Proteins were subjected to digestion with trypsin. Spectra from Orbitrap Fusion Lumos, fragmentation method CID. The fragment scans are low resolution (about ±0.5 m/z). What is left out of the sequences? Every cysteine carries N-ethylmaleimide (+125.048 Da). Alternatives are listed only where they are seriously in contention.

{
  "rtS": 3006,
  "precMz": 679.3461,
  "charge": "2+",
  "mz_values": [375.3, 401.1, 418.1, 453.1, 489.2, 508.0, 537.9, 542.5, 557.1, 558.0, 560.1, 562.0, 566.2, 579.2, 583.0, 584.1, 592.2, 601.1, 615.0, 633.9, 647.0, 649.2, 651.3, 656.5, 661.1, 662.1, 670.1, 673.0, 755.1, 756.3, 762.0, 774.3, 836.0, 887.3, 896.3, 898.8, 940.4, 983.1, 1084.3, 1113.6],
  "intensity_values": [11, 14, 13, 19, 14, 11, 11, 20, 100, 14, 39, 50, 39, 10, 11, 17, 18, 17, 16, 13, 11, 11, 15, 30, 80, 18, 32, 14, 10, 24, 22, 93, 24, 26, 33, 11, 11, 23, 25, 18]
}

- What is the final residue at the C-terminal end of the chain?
  Lysine, i.e. K.

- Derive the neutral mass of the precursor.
  The calculation (m/z − 1.00728) × 2 returns 1356.678 Da.

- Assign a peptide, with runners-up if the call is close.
  #1 EDPEITIAAGVDK (confidence 0.99)

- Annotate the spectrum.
  418.1 → y4
489.2 → y5
560.1 → y6
774.3 → y8
887.3 → y9
557.1 → y11^2
584.1 → b5
940.4 → b9
401.1 → y4-NH3
756.3 → y8-H2O
453.1 → b4-H2O
566.2 → b5-H2O
670.1 → precursor-H2O^2

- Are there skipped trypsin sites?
  Count: 0.

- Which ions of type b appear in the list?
  b5 and b9.

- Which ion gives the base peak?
  Ion y11^2 is the peak at m/z 557.1: the last 11 residues (PEITIAAGVDK), charge 2+.